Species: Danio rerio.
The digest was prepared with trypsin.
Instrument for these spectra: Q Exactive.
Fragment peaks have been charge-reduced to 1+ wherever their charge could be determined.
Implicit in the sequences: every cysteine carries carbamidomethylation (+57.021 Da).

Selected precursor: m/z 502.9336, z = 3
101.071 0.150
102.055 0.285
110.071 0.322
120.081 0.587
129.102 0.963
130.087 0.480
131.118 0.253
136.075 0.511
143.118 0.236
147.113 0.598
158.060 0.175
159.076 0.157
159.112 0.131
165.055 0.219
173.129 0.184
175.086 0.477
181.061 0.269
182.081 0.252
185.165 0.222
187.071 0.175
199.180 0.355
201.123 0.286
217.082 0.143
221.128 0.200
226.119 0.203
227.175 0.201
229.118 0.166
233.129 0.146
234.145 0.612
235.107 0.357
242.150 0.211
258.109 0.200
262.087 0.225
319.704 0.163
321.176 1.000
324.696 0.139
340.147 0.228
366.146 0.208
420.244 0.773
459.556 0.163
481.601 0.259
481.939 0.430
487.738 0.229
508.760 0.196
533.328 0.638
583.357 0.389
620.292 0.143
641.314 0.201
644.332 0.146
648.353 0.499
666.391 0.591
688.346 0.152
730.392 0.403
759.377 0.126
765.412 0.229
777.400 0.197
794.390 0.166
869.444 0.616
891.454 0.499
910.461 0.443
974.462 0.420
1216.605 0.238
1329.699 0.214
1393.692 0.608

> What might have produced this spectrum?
{"LLRAEM[+15.9949]EDLVSSK": 0.99}

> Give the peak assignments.
102.055 [Imm-E], 129.102 [y1-H2O], 130.087 [y1-NH3], 147.113 [y1], 199.180 [a2], 227.175 [b2], 234.145 [y2], 321.176 [y3], 420.244 [y4], 481.601 [precursor-CH4SO³⁺], 481.939 [precursor-CH4SO³⁺ isotope], 487.738 [b8²⁺], 533.328 [y5], 583.357 [b5], 648.353 [y6], 666.391 [b6-CH4SO], 688.346 [y12-H2O²⁺], 730.392 [b6], 777.400 [y7], 910.461 [b8-CH4SO], 974.462 [b8], 1329.699 [y12-CH4SO], 1393.692 [y12]

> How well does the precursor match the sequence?
Error +2.0 ppm vs. calculated m/z 502.9326.

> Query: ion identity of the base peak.
Ion y3 is the peak at m/z 321.176: the last 3 residues (SSK), charge 1+.